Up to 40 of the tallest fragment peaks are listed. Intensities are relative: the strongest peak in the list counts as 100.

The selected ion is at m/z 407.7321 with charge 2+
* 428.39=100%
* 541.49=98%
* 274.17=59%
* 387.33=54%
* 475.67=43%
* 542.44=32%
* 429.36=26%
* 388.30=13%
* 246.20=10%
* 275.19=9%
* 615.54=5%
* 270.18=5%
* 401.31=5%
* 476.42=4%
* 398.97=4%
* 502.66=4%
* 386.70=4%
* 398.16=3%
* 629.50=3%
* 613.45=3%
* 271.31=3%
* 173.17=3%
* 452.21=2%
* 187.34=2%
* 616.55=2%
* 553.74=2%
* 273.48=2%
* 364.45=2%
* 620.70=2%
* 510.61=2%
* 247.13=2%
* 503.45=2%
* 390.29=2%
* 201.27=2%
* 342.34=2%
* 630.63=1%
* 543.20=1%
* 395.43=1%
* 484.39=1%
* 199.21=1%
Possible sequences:
1) SWLPGVR [90%]
Modified residues: none
Monoisotopic mass: 813.4497 Da
Bonds covered: 4 of 6
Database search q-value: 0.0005
Protein: Chlorophyll a-b binding protein, chloroplastic (Lhcb6-1, D8SRZ1)
Residues: 57-63
Species: Selaginella moellendorffii
Observed mass: 813.450 Da
Order taken from the database: G5-R7
Assigned peaks:
246.20  a2
274.17  b2 or y2
364.45  y6^2+
387.33  b3
388.30  b3 13C
398.97  precursor-H2O^2+
428.39  y4
429.36  y4 13C
484.39  b4
541.49  y5
542.44  y5 13C

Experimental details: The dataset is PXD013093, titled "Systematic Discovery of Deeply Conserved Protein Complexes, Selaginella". This sample is of Selaginella moellendorffii origin. The sample: run type: fraction series; material: green tissue; extract: native protein extract, size exclusion chromatography; fraction: SEC fraction 23. Protease used: trypsin. Run on Orbitrap Fusion Lumos. Fragment tolerance: 0.5 m/z.